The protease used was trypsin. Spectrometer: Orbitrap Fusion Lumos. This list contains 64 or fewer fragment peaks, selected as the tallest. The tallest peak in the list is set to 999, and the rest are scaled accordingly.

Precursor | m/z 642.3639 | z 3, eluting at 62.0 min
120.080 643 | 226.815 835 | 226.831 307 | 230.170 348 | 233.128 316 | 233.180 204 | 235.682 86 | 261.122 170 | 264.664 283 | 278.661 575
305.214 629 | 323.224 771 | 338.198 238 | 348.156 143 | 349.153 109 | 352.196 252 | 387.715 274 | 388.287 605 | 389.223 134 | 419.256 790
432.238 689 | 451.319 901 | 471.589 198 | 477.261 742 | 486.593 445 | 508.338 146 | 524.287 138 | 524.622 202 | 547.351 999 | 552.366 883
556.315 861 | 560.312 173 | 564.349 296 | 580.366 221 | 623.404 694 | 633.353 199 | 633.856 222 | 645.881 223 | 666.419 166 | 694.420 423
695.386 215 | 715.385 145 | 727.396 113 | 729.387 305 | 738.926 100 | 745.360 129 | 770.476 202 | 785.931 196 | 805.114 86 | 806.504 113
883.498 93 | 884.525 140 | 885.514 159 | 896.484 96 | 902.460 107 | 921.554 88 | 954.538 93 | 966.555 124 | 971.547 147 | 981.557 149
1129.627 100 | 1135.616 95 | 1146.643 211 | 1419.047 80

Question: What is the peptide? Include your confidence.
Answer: NK[+304.2071]FPYSNFATK[+304.2071] (99%)

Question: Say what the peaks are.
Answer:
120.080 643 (imm(F)) | 226.815 835 (n/a) | 226.831 307 (n/a) | 230.170 348 (n/a) | 233.128 316 (n/a) | 233.180 204 (n/a) | 235.682 86 (n/a) | 261.122 170 (n/a) | 264.664 283 (n/a) | 278.661 575 (n/a)
305.214 629 (cleaved tag) | 323.224 771 (n/a) | 338.198 238 (n/a) | 348.156 143 (int(PYS)) | 349.153 109 (int(SNF)) | 352.196 252 (n/a) | 387.715 274 (n/a) | 388.287 605 (n/a) | 389.223 134 (n/a) | 419.256 790 (n/a)
432.238 689 (n/a) | 451.319 901 (y1) | 471.589 198 (n/a) | 477.261 742 (n/a) | 486.593 445 (n/a) | 508.338 146 (n/a) | 524.287 138 (n/a) | 524.622 202 (n/a) | 547.351 999 (b2) | 552.366 883 (y2)
556.315 861 (n/a) | 560.312 173 (n/a) | 564.349 296 (n/a) | 580.366 221 (n/a) | 623.404 694 (y3) | 633.353 199 (n/a) | 633.856 222 (n/a) | 645.881 223 (n/a) | 666.419 166 (a3) | 694.420 423 (b3)
695.386 215 (n/a) | 715.385 145 (n/a) | 727.396 113 (n/a) | 729.387 305 (n/a) | 738.926 100 (n/a) | 745.360 129 (n/a) | 770.476 202 (y4) | 785.931 196 (n/a) | 805.114 86 (n/a) | 806.504 113 (n/a)
883.498 93 (n/a) | 884.525 140 (y5) | 885.514 159 (n/a) | 896.484 96 (n/a) | 902.460 107 (n/a) | 921.554 88 (n/a) | 954.538 93 (b5) | 966.555 124 (n/a) | 971.547 147 (y6) | 981.557 149 (n/a)
1129.627 100 (n/a) | 1135.616 95 (n/a) | 1146.643 211 (n/a) | 1419.047 80 (n/a)

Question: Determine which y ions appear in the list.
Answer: y1, y2, y3, y4, y5 and y6.

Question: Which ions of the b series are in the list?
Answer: b2, b3 and b5.